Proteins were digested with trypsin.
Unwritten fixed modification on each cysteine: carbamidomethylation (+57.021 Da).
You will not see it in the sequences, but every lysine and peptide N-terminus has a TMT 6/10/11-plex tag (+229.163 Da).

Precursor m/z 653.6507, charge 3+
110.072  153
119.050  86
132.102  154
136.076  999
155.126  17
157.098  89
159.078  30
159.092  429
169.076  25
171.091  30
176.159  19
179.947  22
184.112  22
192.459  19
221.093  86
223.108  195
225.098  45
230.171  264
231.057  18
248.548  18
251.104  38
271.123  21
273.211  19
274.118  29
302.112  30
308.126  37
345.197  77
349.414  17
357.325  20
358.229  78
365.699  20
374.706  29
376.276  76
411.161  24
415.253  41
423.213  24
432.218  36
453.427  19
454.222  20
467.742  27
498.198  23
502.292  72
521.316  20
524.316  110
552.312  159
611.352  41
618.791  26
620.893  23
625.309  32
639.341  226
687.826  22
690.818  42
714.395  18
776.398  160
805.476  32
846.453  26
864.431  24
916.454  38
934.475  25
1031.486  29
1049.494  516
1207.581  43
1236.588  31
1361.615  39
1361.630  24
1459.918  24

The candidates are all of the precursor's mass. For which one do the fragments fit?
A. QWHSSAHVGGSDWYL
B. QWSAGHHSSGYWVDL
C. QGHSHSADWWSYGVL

C: QGHSHSADWWSYGVL. Matches (b and y ions) = 2 for A, 3 for B and 10 for C.

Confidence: 99%
Ions assigned:
m/z 110.072: imm(H)
m/z 132.102: y1
m/z 136.076: imm(Y)
m/z 157.098: internal-GV
m/z 159.078: internal-SA
m/z 159.092: imm(W)
m/z 221.093: internal-YG
m/z 223.108: internal-SY-CO
m/z 225.098: internal-HS
m/z 230.171: whole tag
m/z 251.104: internal-SY
m/z 274.118: internal-WS
m/z 302.112: internal-DW
m/z 308.126: internal-SYG
m/z 358.229: b1
m/z 411.161: internal-HSAD
m/z 415.253: b2
m/z 423.213: b6-H2O^2
m/z 432.218: b6^2
m/z 467.742: b7^2
m/z 524.316: a3
m/z 552.312: b3
m/z 639.341: b4
m/z 776.398: b5
m/z 916.454: b7-H2O
m/z 934.475: b7
m/z 1031.486: b8-H2O
m/z 1049.494: b8